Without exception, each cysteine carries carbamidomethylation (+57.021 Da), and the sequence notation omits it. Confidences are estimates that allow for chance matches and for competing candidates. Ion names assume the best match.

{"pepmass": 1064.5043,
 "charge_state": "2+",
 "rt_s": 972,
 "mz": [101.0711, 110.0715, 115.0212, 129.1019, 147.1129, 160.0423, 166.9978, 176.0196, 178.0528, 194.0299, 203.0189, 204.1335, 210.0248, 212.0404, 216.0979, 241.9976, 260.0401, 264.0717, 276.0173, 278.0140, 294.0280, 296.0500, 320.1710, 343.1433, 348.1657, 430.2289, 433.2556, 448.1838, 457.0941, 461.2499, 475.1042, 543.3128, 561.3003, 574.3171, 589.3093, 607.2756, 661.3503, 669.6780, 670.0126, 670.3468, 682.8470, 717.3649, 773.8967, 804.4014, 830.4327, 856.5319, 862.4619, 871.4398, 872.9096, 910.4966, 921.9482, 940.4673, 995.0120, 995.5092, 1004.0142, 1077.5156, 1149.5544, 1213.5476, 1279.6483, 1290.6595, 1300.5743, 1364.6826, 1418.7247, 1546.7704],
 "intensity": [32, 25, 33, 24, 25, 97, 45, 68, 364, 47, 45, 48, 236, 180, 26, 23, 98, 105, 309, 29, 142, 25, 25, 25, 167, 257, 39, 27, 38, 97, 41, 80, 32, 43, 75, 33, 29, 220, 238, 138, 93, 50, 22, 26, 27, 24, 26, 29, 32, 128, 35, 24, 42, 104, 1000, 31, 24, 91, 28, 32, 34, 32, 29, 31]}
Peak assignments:
Q immonium: 101.07
y1-H2O+: 129.10
y1+: 147.11
y2+: 204.13
y4+: 430.23
y5+: 543.31
y8+: 862.46
y12+: 1279.65
ID: EASTQSSSATTSQGYVLPEGK
Reliability: 0.90
Precursor mass error: -1.3 ppm; Intensity explained: 9%; Backbone bonds with an ion: 6 of 20; Protein's organism: Mus musculus

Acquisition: Source organism: Mus musculus. Sample details: strain: C57BL/6; material: testis lysate; treatment: anti-TSSK2 immunoprecipitation; extract: co-immunoprecipitation on Protein G beads. Proteins were cut into peptides with trypsin. Which instrument and fragmentation? Q Exactive HF and HCD.